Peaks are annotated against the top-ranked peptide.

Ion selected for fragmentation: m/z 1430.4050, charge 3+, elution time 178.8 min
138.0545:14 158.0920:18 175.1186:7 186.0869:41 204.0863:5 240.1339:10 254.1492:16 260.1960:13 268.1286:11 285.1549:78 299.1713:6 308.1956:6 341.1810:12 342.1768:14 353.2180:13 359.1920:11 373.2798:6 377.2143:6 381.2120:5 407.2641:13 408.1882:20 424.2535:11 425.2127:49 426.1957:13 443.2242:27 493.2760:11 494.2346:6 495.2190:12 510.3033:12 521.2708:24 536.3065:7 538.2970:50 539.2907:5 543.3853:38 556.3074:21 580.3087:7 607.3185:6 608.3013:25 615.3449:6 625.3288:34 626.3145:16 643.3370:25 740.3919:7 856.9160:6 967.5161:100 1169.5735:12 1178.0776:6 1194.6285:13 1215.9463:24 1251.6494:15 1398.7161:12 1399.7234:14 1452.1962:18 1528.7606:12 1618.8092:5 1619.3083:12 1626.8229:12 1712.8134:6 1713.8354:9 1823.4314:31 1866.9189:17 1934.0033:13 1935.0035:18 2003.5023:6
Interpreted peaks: 260.20: y2; 373.28: y3; 543.39: y5; 1194.63: y10; 1251.65: y11; 1398.72: y12; 1626.82: y14; 1934.00: y17; 967.52: y17++; 1618.81: y29++; 1823.43: y33++; 1866.92: y34++; 186.09: b2; 285.15: b3; 342.18: b4; 443.22: b5; 556.31: b6; 643.34: b7; 740.39: b8; 1178.08: b23++; 268.13: b3-NH3; 425.21: b5-H2O; 426.20: b5-NH3; 538.30: b6-H2O; 625.33: b7-H2O; 626.31: b7-NH3; 1169.57: b23-NH3++; 158.09: a2; 615.34: a7; 308.20: PPI internal; 359.19: GTIS internal; 407.26: VPPI internal; 536.31: PPIVE internal; 1399.72: y12 M+1; 1619.31: y29++ M+1; 1935.00: y17 M+1
Sequence: NAVGTISPPSQSSGIIMTRDENVPPIVEFGPEYFDGLIIK picked at isotope +1
Posterior probability: 90%
Chemical formula: C193H303N47O61S
Explained intensity: 71%
Cleavages seen: 16 of 39
Protein: Titin (TTN, Q8WZ42)
Residues: 28859-28898
Protein's organism: Homo sapiens
Measured neutral mass: 4288.193 Da (M+1 peak)
Stretches of unproven order: N1-A2, P9-Q11, S12-V23, P24-I26, V27-E28, P31-D35, G36-L37, I39-K40

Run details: Sample: Homo sapiens. Conditions of this sample: method: strong cation exchange fractionation; extract: strong cation exchange peptide fraction; fraction: SCX fraction X. Digestion was done with trypsin. The method of fragmentation was HCD.